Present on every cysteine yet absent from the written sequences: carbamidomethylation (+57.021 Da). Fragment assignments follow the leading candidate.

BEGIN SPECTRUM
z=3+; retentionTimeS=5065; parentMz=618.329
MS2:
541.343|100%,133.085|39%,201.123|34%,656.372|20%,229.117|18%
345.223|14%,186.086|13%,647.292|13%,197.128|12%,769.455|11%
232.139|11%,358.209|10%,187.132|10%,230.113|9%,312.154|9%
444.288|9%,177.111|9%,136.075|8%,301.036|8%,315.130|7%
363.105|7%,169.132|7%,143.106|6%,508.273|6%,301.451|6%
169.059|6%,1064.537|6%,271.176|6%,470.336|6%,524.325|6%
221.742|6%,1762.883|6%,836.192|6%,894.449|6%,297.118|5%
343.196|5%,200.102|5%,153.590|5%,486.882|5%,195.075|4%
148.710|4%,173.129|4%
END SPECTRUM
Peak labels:
y2 +GR	232.139
y3 +I	345.223
y4 +V	444.288
y5 +P	541.343
y5²⁺	271.176
y6 +D	656.372
y7 +L	769.455
b2 +DL	229.117
b3-H2O	312.154
a2	201.123
internal PV-CO	169.132
internal GQ	186.086
internal PV	197.128
internal AQ	200.102
internal TQ	230.113
internal QEG-H2O	297.118
internal QEG	315.130
internal LTQ	343.196
Top hit: DLTQLAQEGQLDPVIGR
Confidence: 90%
Runners-up: none in contention
Mods: none | Molecular formula: C79H133N23O28 | Matched intensity: 61% | Bonds covered: 7 of 16 | Protein: Negative regulator of genetic competence ClpC/MecB (clpC, A0A0K2GD33) | Position in protein: 166-182 | Organism: Nitrospira moscoviensis | Precursor neutral mass: 1851.965 Da | Order not shown by the fragments: D1-L2, T3-Q10, G16-R17

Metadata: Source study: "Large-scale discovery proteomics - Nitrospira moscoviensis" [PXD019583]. The sample is from Nitrospira moscoviensis. The sample: run type: fraction series; strain: M-1; genome: NZ_CP011801.1; material: cells; medium: NOB mineral salts medium with nitrite; setting: membrane bioreactor, steady state; extract: soluble protein fraction, high pH reversed-phase fractionated; fraction: high pH fraction 4. The sample was digested using trypsin. Data were collected on Q Exactive.